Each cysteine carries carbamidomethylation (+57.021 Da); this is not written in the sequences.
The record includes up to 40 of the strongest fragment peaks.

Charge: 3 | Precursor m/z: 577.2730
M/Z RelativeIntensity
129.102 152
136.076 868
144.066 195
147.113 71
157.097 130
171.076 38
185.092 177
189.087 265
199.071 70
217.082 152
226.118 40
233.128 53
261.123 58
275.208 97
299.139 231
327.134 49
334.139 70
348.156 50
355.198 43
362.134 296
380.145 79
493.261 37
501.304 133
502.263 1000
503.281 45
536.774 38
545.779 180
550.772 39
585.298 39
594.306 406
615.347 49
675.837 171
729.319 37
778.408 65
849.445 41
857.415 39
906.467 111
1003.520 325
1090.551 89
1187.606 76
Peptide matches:
1. DTYYPSPGAYNPEKK | 99%
Mods: none; Chemical formula: C79H112N18O26; Precursor error: -1.4 ppm; Matched intensity: 92%; Cleavages seen: 12 of 14; Neutral mass: 1728.797 Da; Order not fixed by the main ion series: D1-T2, P12-E13
Labelled peaks:
m/z 129.10: y(1)-H2O
m/z 136.08: immonium Y
m/z 147.11: y(1)
m/z 157.10: internal-PS-CO
m/z 185.09: internal-PS
m/z 189.09: a(2)
m/z 199.07: b(2)-H2O
m/z 217.08: b(2)
m/z 226.12: internal-PGA
m/z 233.13: internal-YP-CO
m/z 261.12: internal-YP
m/z 275.21: y(2)
m/z 299.14: internal-YY-CO
m/z 327.13: internal-YY
m/z 348.16: internal-YPS
m/z 355.20: internal-PEK
m/z 362.13: b(3)-H2O
m/z 380.15: b(3)
m/z 493.26: y(9)-H2O^2
m/z 501.30: y(4)
m/z 502.26: y(9)^2
m/z 536.77: y(10)-H2O^2
m/z 545.78: y(10)^2
m/z 585.30: y(11)-H2O^2
m/z 594.31: y(11)^2
m/z 615.35: y(5)
m/z 675.84: y(12)^2
m/z 778.41: y(6)
m/z 849.45: y(7)
m/z 906.47: y(8)
m/z 1003.52: y(9)
m/z 1090.55: y(10)
m/z 1187.61: y(11)

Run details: The sample: run type: standard. Fragmentation by HCD. The peptides are synthetic standards.